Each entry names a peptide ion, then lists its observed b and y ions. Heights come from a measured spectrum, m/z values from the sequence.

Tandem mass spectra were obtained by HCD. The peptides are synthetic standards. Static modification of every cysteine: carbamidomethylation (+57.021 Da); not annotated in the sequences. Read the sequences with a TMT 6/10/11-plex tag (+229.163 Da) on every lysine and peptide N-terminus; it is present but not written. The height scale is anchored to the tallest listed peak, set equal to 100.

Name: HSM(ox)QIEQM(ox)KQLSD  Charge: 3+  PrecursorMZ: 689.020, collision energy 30
'134.04': 1 [y1]
'221.08': 12 [y2]
'227.63': 1 [b2^2]
'301.15': 9 [b3^2]
'334.16': 4 [y3]
'365.18': 100 [b4^2]
'367.23': 9 [b1]
'421.72': 43 [b5^2]
'462.22': 5 [y4]
'486.24': 44 [b6^2]
'547.79': 4 [y7^2]
'550.27': 28 [b7^2]
'601.30': 19 [b3]
'612.31': 1 [y8^2]
'623.79': 11 [b8^2]
'729.36': 30 [b4]
'802.42': 25 [b9^2]
'819.48': 21 [y5]
'842.44': 20 [b5]
'866.45': 18 [b10^2]
'922.99': 5 [b11^2]
'966.51': 14 [y6]
'971.48': 20 [b6]
'1094.57': 14 [y7]
'1099.54': 5 [b7]
'1223.61': 19 [y8]
'1336.70': 1 [y9]

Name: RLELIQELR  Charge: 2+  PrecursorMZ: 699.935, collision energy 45
'175.12': 100 [y1]
'288.20': 78 [y2]
'371.24': 16 [b4^2]
'386.27': 20 [b1]
'417.25': 5 [y3]
'427.79': 10 [b5^2]
'491.82': 23 [b6^2]
'499.36': 4 [b2]
'545.30': 6 [y4]
'556.34': 8 [b7^2]
'628.40': 29 [b3]
'658.39': 6 [y5]
'741.48': 22 [b4]
'771.47': 16 [y6]
'854.57': 19 [b5]
'900.51': 9 [y7]
'982.62': 11 [b6]
'1013.60': 16 [y8]
'1111.67': 10 [b7]

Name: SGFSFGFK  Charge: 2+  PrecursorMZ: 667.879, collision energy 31
'317.20': 66 [b1]
'374.22': 41 [b2]
'376.28': 78 [y1]
'521.29': 66 [b3]
'523.34': 31 [y2]
'580.37': 100 [y3]
'608.32': 64 [b4]
'727.43': 72 [y4]
'755.39': 45 [b5]
'812.41': 40 [b6]
'814.47': 80 [y5]
'959.48': 40 [b7]
'961.53': 25 [y6]
'1018.56': 63 [y7]

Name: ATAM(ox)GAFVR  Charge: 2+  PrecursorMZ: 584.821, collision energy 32
'175.12': 100 [y1]
'274.19': 6 [y2]
'301.21': 47 [b1]
'402.26': 24 [b2]
'421.26': 6 [y3]
'473.29': 24 [b3]
'492.29': 6 [y4]
'549.31': 35 [y5]
'620.33': 12 [b4]
'748.39': 65 [b6]
'767.39': 12 [y7]
'868.43': 24 [y8]
'895.45': 53 [b7]
'994.52': 24 [b8]

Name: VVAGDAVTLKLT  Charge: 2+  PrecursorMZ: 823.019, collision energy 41
'329.24': 100 [b1]
'428.31': 60 [b2]
'499.34': 32 [b3]
'556.37': 8 [b4]
'590.41': 27 [y3]
'671.39': 76 [b5]
'703.49': 15 [y4]
'706.95': 26 [b10^2]
'742.43': 39 [b6]
'763.49': 5 [b11^2]
'804.54': 20 [y5]
'841.50': 31 [b7]
'903.61': 5 [y6]
'942.55': 20 [b8]
'974.64': 11 [y7]
'1055.63': 9 [b9]
'1089.67': 2 [y8]
'1146.69': 7 [y9]
'1217.73': 8 [y10]
'1316.80': 7 [y11]

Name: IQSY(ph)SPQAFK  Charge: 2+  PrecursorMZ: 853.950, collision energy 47
'343.25': 100 [b1]
'376.28': 67 [y1]
'471.31': 76 [b2]
'523.34': 41 [y2]
'558.34': 51 [b3]
'594.38': 30 [y3]
'722.44': 9 [y4]
'801.37': 7 [b4]
'819.49': 27 [y5]
'888.41': 11 [b5]
'906.52': 7 [y6]

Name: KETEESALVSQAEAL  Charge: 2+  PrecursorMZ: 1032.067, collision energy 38
'132.10': 3 [y1]
'203.14': 4 [y2]
'587.43': 5 [b1]
'617.34': 100 [b7^2]
'673.88': 74 [b8^2]
'716.47': 4 [b2]
'723.42': 22 [b9^2]
'766.93': 9 [b10^2]
'817.52': 2 [b3]
'830.96': 3 [b11^2]
'866.48': 2 [b12^2]
'931.00': 1 [b13^2]
'946.56': 3 [b4]
'1075.60': 4 [b5]
'1162.64': 6 [b6]
'1233.67': 12 [b7]
'1346.76': 10 [b8]
'1445.83': 3 [b9]

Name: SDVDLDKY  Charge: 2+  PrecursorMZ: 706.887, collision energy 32
'317.20': 12 [b1]
'432.23': 62 [b2]
'531.30': 15 [b3]
'539.34': 100 [y2]
'616.35': 27 [b7^2]
'646.32': 81 [b4]
'654.37': 15 [y3]
'759.41': 15 [b5]
'767.45': 50 [y4]
'874.44': 100 [b6]
'882.48': 19 [y5]
'981.55': 31 [y6]
'1096.57': 12 [y7]

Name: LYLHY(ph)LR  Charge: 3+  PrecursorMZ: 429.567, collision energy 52
'175.12': 48 [y1]
'288.20': 14 [y2]
'334.65': 4 [y4^2]
'343.25': 100 [b1]
'506.32': 24 [b2]
'531.23': 16 [y3]
'619.40': 3 [b3]
'668.29': 4 [y4]

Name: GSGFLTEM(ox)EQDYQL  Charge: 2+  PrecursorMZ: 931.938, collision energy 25
'132.10': 2 [y1]
'260.16': 47 [y2]
'287.19': 3 [b1]
'374.22': 8 [b2]
'423.22': 14 [y3]
'431.25': 5 [b3]
'538.25': 3 [y4]
'578.31': 38 [b4]
'666.31': 4 [y5]
'691.40': 100 [b5]
'792.45': 66 [b6]
'921.49': 92 [b7]
'942.39': 3 [y7]
'1068.52': 47 [b8]
'1071.43': 2 [y8]
'1197.57': 37 [b9]
'1325.62': 29 [b10]
'1440.65': 46 [b11]
'1603.71': 26 [b12]

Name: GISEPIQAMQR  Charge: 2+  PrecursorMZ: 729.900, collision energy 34
'175.12': 47 [y1]
'287.19': 53 [b1]
'303.18': 6 [y2]
'400.28': 29 [b2]
'434.22': 6 [y3]
'487.31': 24 [b3]
'505.26': 12 [y4]
'616.35': 100 [b4]
'633.31': 6 [y5]
'713.40': 12 [b5]
'826.49': 29 [b6]
'843.45': 76 [y7]
'954.55': 24 [b7]
'972.49': 12 [y8]
'1025.58': 18 [b8]
'1059.53': 29 [y9]
'1156.62': 12 [b9]
'1172.61': 6 [y10]
'1284.68': 12 [b10]